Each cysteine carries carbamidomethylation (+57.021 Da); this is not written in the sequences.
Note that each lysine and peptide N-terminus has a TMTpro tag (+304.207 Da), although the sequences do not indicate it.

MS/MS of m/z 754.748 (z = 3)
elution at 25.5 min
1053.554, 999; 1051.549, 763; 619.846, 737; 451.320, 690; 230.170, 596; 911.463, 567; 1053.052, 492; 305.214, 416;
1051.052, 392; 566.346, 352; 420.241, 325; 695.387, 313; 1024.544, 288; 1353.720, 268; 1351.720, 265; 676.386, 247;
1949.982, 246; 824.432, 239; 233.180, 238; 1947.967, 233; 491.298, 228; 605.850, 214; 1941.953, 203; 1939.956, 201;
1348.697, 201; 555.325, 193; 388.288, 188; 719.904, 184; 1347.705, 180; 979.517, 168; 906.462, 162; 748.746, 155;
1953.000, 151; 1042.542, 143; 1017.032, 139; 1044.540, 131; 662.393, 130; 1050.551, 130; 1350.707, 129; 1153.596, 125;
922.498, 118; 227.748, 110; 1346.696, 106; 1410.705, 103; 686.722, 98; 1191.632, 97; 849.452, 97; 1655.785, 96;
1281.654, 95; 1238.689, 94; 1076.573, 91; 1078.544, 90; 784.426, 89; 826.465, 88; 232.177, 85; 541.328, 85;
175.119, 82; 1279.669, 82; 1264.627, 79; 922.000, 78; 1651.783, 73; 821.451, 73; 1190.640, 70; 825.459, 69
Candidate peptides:
1. DKEQELSEEDK (prob. 99%)
PTMs: only the fixed ones | Formula: C78[13C]21H163N17[15N]6O35 | Explained intensity: 41% | Measured neutral mass: 2261.222 Da
What each peak is:
1053.554, 999 ?; 1051.549, 763 ?; 619.846, 737 b5²⁺; 451.320, 690 y1; 230.170, 596 ?; 911.463, 567 y5; 1053.052, 492 ?; 305.214, 416 intact tag;
1051.052, 392 ?; 566.346, 352 y2; 420.241, 325 b1; 695.387, 313 y3; 1024.544, 288 y6; 1353.720, 268 ?; 1351.720, 265 ?; 676.386, 247 b6²⁺;
1949.982, 246 ?; 824.432, 239 y4; 233.180, 238 ?; 1947.967, 233 ?; 491.298, 228 b3²⁺; 605.850, 214 ?; 1941.953, 203 ?; 1939.956, 201 ?;
1348.697, 201 ?; 555.325, 193 b4²⁺; 388.288, 188 ?; 719.904, 184 b7²⁺; 1347.705, 180 ?; 979.517, 168 ?; 906.462, 162 b10²⁺; 748.746, 155 parent-H2O³⁺;
1953.000, 151 ?; 1042.542, 143 ?; 1017.032, 139 ?; 1044.540, 131 ?; 662.393, 130 ?; 1050.551, 130 ?; 1350.707, 129 ?; 1153.596, 125 y7;
922.498, 118 y10²⁺+i; 227.748, 110 ?; 1346.696, 106 ?; 1410.705, 103 ?; 686.722, 98 ?; 1191.632, 97 ?; 849.452, 97 ?; 1655.785, 96 ?;
1281.654, 95 y8; 1238.689, 94 b5; 1076.573, 91 ?; 1078.544, 90 ?; 784.426, 89 b8²⁺; 826.465, 88 ?; 232.177, 85 ?; 541.328, 85 ?;
175.119, 82 ?; 1279.669, 82 ?; 1264.627, 79 y8-NH3; 922.000, 78 y10²⁺; 1651.783, 73 ?; 821.451, 73 ?; 1190.640, 70 ?; 825.459, 69 ?

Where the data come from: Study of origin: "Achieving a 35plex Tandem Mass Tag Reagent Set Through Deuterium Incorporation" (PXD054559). Organism of origin: Homo sapiens. Sample conditions: material: cells. Proteins were cut into peptides with trypsin. Fragmentation technique: HCD.